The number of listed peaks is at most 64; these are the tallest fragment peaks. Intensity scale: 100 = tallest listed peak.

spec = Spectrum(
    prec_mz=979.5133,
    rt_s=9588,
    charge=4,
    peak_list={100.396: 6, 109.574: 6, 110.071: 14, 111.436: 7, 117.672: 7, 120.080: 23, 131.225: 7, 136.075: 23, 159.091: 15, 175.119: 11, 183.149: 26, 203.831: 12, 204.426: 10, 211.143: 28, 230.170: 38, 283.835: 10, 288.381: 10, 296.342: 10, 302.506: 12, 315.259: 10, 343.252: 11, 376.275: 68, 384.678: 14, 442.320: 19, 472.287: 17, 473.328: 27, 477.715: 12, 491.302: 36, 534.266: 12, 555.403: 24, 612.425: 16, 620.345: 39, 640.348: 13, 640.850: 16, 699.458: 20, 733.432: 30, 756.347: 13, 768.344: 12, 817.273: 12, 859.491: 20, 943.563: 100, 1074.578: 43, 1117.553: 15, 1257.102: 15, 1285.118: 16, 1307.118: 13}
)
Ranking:
1) [TMT6plex]-LVIGSC[Carbamidomethyl]SQPSDSWDK[TMT6plex]DYDTFVLPLLEDK[TMT6plex] - confident
PTMs: a TMT 6/10/11-plex tag on the N-terminus, carbamidomethylation on C6, a TMT 6/10/11-plex tag on K15 and a TMT 6/10/11-plex tag on K28
Precursor error: -0.7 ppm
Matched intensity: 69%
Bonds covered: 14 of 27
Source protein: Twinfilin-1 (TWF1, A0ABI7XZJ4)
Position in protein: 37-64
Species: Felis catus
Neutral mass: 3914.024 Da
Annotated peaks: 120.08 -> imm. F; 136.08 -> imm. Y; 159.09 -> imm. W; 183.15 -> internal-LP-CO; 211.14 -> internal-LP; 230.17 -> whole tag; 315.26 -> a1; 343.25 -> b1; 376.28 -> y1; 442.32 -> b2; 472.29 -> y6++; 491.30 -> y2; 555.40 -> b3; 612.43 -> b4; 620.35 -> y3; 699.46 -> b5; 733.43 -> y4; 859.49 -> b6; 943.56 -> y6; 1074.58 -> b8; 1117.55 -> b16++; 1307.12 -> b19++

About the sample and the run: The sample was obtained from Felis catus. Recorded for this sample: material: kidney cortex. Peptides were produced with trypsin as the protease. These spectra were measured on Orbitrap Fusion Lumos.